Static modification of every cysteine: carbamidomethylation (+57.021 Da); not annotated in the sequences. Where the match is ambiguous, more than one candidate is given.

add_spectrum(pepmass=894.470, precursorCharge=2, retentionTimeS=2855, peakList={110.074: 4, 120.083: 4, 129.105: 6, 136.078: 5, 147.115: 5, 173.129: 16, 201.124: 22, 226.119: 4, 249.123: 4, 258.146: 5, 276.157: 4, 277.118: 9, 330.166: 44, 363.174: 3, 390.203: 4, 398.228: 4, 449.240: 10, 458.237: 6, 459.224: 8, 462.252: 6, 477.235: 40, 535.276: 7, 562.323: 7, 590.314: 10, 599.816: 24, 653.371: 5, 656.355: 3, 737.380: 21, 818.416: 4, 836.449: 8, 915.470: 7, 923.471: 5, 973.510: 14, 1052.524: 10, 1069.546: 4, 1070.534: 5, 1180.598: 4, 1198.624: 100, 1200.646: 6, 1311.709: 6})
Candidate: SLEFIPQHVGAFSVEK, probability 0.99
Bond coverage: 10 of 15 | Protein match: Alsin (ALS2, Q96Q42) | Location: 1349-1364 | Species: Homo sapiens | Observed mass: 1786.925 Da
Fragment annotation: 1198.624: y11, 330.166: b3, 477.235: b4, 599.816: y11(2+), 201.124: b2, 737.380: y7, 173.129: a2, 973.510: y9, 449.240: a4, 590.314: b5, 277.118: int. EF, 836.449: y8, 459.224: b4-H2O, 562.323: a5, 1311.709: y12, 462.252: y4, 147.115: y1, 258.146: y2-H2O, 226.119: int. PQ, 276.157: y2, 390.203: int. LEF, 120.083: F immonium, 249.123: int. EF-CO, 110.074: H immonium, 1180.598: y11-H2O, 656.355: y12(2+)

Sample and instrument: The sample under study is from Homo sapiens. The method of fragmentation was HCD.